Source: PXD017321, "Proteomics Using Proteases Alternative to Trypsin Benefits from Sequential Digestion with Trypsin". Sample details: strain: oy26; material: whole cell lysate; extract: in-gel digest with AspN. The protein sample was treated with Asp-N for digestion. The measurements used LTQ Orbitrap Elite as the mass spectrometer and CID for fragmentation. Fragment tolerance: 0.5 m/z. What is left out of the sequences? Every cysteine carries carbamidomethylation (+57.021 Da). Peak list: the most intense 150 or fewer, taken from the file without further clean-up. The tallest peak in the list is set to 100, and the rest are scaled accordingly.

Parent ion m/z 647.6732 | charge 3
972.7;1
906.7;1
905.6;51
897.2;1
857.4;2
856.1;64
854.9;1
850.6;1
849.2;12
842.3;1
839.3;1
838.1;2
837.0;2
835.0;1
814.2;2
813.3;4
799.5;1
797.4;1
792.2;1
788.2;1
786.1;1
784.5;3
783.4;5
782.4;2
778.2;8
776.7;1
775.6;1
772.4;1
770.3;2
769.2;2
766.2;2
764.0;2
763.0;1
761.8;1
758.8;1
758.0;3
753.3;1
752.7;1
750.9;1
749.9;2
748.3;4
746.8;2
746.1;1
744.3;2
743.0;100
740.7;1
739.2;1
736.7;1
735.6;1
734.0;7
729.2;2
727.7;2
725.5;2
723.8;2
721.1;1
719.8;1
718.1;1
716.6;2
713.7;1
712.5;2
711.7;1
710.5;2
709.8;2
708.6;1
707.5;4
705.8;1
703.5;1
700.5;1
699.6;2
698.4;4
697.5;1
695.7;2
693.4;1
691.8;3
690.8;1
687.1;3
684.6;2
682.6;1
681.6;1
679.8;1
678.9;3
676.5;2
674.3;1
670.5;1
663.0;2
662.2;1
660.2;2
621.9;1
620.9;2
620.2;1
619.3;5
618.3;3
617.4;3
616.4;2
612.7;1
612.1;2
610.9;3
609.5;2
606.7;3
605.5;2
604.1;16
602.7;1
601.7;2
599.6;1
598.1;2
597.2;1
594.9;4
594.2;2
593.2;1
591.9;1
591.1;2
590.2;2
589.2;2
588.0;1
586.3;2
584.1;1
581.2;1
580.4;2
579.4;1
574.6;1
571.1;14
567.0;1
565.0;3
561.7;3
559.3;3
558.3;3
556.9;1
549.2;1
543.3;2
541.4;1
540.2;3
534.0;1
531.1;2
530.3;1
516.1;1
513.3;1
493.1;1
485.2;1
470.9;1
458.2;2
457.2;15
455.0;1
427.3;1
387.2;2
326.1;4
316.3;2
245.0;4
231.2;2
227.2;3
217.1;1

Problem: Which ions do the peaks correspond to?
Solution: 743.0 b(14)^2, 856.1 b(16)^2, 905.6 b(17)^2, 604.1 b(17)^3, 457.2 y(4), 571.1 b(11)^2 or b(16)^3, 849.2 y(16)^2, 778.2 y(14)^2, 783.4 y(7)-H2O, 245.0 b(2), 678.9 b(13)^2

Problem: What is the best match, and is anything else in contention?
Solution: {"DEAAAAVRVTRESQPEVL": "99%"}

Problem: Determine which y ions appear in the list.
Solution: y4, y14 and y16.